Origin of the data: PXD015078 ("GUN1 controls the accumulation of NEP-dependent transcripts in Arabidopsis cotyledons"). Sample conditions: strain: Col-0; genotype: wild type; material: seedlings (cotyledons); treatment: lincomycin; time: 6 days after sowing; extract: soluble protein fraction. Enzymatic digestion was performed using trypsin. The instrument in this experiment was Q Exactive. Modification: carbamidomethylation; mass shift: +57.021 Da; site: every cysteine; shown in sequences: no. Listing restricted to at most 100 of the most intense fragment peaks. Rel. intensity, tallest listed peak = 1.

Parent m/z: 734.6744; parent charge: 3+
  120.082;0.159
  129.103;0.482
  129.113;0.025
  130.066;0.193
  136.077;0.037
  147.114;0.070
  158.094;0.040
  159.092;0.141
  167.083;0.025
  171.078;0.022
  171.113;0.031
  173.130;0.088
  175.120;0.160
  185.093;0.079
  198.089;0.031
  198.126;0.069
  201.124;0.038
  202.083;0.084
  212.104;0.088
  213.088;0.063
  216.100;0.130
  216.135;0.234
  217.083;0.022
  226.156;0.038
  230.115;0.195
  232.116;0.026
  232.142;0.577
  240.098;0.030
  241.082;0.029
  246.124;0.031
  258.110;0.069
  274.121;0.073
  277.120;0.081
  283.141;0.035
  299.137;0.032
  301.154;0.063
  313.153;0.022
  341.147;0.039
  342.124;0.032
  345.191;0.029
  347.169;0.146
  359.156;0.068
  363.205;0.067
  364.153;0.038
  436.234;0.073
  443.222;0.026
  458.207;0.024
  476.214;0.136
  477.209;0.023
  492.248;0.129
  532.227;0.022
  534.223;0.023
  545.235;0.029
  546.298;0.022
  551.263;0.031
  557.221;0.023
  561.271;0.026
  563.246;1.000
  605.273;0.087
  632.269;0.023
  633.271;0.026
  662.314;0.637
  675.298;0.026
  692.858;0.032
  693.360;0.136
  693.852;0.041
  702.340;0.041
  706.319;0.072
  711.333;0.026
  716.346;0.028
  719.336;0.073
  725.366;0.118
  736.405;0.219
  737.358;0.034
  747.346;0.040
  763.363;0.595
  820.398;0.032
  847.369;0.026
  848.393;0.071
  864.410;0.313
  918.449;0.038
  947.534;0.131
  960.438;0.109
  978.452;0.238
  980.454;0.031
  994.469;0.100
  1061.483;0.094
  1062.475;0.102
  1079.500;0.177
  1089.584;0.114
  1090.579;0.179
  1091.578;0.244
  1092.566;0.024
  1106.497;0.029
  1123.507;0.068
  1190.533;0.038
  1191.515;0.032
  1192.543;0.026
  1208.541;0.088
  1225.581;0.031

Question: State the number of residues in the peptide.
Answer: Residues: 19.

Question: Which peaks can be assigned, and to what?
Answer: 175.120 = y1 +R; 232.142 = y2 +G; 347.169 = y3 +D; 476.214 = y4 +E; 563.246 = y5 +S; 662.314 = y6 +V; 763.363 = y7 +T; 864.410 = y8 +T; 978.452 = y9 +N; 1079.500 = y10 +T; 1208.541 = y11 +E; 719.336 = y13^2 +TQ; 216.135 = b2 +SK; 363.205 = b3 +F; 492.248 = b4 +E; 994.469 = b8; 1123.507 = b9 +E; 158.094 = y1-NH3; 458.207 = y4-H2O; 545.235 = y5-H2O; 960.438 = y9-H2O; 1061.483 = y10-H2O; 1062.475 = y10-NH3; 1190.533 = y11-H2O; 1191.515 = y11-NH3; 198.126 = b2-H2O; 345.191 = b3-H2O; 561.271 = b5-H2O; 747.346 = b6-H2O; 848.393 = b7-H2O; 173.130 = int TV-CO; 198.089 = int TN-H2O; 201.124 = int TV; 212.104 = int TQ-H2O; 216.100 = int TN; 217.083 = int ES; 230.115 = int TQ; 240.098 = int QE-H2O; 246.124 = int SW-CO; 258.110 = int QE; 274.121 = int SW; 277.120 = int FE; 341.147 = int TQE-H2O; 359.156 = int TQE; 364.153 = int FES; 120.082 = imm. F; 129.113 = imm. R; 159.092 = imm. W

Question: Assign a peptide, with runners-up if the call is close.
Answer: SKFESWTQETNTTVSEDGR (almost certain, 99%)

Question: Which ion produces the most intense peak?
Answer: The ion observed at m/z 563.246 is y5. It represents the last 5 residues (SEDGR), charge 1+.

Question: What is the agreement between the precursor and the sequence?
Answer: The error is +6.4 ppm, given a calculated m/z of 734.6697.